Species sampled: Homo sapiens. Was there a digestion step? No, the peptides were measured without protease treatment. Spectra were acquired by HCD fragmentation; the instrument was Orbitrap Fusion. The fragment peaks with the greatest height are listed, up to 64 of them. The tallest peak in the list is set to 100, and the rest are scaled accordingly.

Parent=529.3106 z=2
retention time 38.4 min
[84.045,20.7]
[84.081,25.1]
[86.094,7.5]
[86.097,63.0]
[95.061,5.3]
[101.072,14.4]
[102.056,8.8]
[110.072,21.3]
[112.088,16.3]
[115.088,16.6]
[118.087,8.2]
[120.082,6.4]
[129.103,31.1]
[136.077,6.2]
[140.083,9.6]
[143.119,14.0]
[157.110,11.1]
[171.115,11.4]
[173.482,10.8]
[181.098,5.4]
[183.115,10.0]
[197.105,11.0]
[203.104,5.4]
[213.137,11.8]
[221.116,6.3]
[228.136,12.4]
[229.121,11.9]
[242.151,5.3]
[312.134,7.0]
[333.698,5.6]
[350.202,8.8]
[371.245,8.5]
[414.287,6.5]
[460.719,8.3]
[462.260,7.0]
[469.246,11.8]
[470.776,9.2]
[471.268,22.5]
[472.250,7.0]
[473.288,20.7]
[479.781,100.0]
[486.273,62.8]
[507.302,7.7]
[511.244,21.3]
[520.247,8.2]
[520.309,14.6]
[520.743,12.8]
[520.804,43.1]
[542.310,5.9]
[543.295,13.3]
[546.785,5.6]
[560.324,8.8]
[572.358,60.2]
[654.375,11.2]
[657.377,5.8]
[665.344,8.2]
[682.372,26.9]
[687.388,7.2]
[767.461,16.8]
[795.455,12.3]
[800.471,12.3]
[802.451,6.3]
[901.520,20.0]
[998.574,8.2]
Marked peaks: 118.087 is y1 +V, 572.358 is y5, 687.388 is y6 +D, 800.471 is y7 +L, 901.520 is y8 +T, 371.245 is b3 +RTL, 486.273 is b4 +D, 543.295 is b5 +G, 350.202 is b6^2 +R, 470.776 is b8^2 +LQ, 228.136 is y2-H2O, 229.121 is y2-NH3, 469.246 is b4-NH3, 682.372 is b6-NH3, 795.455 is b7-NH3, 462.260 is b8-NH3^2, 520.309 is p-H2O^2, 520.804 is p-NH3^2, 84.045 is Imm-Q-NH3, 86.097 is Imm-L/I, 101.072 is Imm-Q, 112.088 is Imm-R-NH3
Candidates, best first:
* RTLDGRLQV [99%]
Modifications: none | Monoisotopic mass: 1056.6040 Da | Error: +2.5 ppm | Bond coverage: 7 of 8 | Precursor neutral mass: 1056.607 Da